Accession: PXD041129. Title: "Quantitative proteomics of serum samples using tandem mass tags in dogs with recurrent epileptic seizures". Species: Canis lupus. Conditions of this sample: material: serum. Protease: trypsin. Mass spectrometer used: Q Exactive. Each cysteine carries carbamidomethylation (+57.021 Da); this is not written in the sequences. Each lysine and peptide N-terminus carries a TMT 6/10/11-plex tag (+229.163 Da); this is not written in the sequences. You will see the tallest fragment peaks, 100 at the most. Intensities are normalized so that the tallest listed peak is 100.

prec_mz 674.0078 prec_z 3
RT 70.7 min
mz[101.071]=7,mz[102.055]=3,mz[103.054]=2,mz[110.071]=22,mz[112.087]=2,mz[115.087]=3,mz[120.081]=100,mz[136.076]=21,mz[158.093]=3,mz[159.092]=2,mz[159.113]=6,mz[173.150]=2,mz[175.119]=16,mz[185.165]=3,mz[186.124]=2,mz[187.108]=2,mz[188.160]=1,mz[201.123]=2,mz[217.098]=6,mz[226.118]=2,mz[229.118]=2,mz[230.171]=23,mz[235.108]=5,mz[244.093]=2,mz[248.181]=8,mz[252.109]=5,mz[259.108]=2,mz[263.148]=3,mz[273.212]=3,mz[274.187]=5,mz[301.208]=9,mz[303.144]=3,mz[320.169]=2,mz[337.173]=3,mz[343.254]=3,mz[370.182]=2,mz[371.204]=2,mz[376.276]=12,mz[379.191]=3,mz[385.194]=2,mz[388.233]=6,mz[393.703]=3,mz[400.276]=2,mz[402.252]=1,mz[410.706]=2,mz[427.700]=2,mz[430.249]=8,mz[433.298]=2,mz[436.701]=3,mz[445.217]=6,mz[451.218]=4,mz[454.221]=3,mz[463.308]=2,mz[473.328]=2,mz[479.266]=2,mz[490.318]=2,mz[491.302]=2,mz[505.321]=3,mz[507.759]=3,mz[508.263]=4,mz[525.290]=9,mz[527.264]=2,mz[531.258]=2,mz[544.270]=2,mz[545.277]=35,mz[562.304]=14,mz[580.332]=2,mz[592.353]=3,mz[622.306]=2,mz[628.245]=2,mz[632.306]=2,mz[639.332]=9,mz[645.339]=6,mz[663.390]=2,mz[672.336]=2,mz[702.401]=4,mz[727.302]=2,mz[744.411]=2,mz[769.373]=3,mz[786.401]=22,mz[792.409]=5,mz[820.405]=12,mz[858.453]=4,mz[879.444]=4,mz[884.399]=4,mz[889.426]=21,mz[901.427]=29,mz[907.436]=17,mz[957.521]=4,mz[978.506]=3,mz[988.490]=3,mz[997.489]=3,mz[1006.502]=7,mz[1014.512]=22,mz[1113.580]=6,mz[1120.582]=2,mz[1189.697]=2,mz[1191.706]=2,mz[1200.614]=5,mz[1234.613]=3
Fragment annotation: 101.071 -> imm. Q; 102.055 -> imm. E; 110.071 -> imm. H; 112.087 -> imm. R-NH3; 120.081 -> imm. F; 158.093 -> y1-NH3; 159.113 -> internal SV-CO; 175.119 -> y1; 187.108 -> internal SV; 201.123 -> internal ID-CO; 217.098 -> internal FS-H2O; 229.118 -> internal ID; 230.171 -> tag ion; 235.108 -> internal FS; 244.093 -> internal DQ; 252.109 -> internal NH; 263.148 -> y4++; 273.212 -> a1; 274.187 -> y2; 301.208 -> b1; 320.169 -> y5++; 371.204 -> y3-NH3; 385.194 -> y6-NH3++; 388.233 -> y3; 393.703 -> y6++; 402.252 -> a2; 430.249 -> b2; 451.218 -> y7++; 507.759 -> y8++; 508.263 -> y4-NH3; 525.290 -> y4; 527.264 -> b3-H2O; 545.277 -> b3; 622.306 -> y5-NH3; 639.332 -> y5; 769.373 -> y6-NH3; 786.401 -> y6; 792.409 -> a5; 820.405 -> b5; 879.444 -> a6; 884.399 -> y7-NH3; 889.426 -> b6-H2O; 901.427 -> y7; 907.436 -> b6; 978.506 -> a7; 988.490 -> b7-H2O; 997.489 -> y8-NH3; 1006.502 -> b7; 1014.512 -> y8; 1113.580 -> y9; 1200.614 -> y10; 1234.613 -> b9
Putative peptide: AEDQFSVIDFNHNVR
Conf.: 0.99
PTMs: only the fixed ones
Formula: C86[13C]4H135N24[15N]O28
Calculated monoisotopic mass: 2019.0013 Da
Mass error: +0.1 ppm
Share of listed intensity explained: 75%
Bond coverage: 13 of 14
Neutral mass: 2019.002 Da
Order not shown by the fragments: Q4-F5